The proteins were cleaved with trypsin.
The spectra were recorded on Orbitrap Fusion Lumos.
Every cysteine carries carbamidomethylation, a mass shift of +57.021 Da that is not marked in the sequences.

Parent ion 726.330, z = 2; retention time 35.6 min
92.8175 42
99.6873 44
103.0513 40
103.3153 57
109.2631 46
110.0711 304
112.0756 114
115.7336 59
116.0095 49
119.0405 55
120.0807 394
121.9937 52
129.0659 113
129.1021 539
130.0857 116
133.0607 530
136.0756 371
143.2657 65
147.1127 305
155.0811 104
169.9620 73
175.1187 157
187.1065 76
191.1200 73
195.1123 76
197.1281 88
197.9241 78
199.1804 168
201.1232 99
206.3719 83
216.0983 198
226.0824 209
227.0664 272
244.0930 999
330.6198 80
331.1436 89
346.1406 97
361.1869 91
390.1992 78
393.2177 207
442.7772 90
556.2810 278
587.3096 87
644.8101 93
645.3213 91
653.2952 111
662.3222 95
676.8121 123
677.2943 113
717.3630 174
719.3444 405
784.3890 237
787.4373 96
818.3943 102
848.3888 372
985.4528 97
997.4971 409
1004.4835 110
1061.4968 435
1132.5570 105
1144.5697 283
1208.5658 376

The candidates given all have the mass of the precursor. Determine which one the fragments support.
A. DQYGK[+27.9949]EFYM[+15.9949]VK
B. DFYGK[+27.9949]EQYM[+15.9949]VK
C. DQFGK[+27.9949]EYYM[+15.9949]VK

C.

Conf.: very likely, 90%
Peaks accounted for: b2 (244.0930) | y1-H2O (129.1021) | y8 (1061.4968) | y8-CH4SO (997.4971) | y5 (719.3444) | Imm-F (120.0807) | y9 (1208.5658) | y6 (848.3888) | Imm-Y (136.0756) | y1 (147.1127) | y9-CH4SO (1144.5697) | y4 (556.2810) | b2-NH3 (227.0664) | y6-CH4SO (784.3890) | b2-H2O (226.0824) | y3 (393.2177) | a2 (216.0983) | y1-NH3 (130.0857) | y7 (1004.4835) | int(FGK[+27.9949]) (361.1869)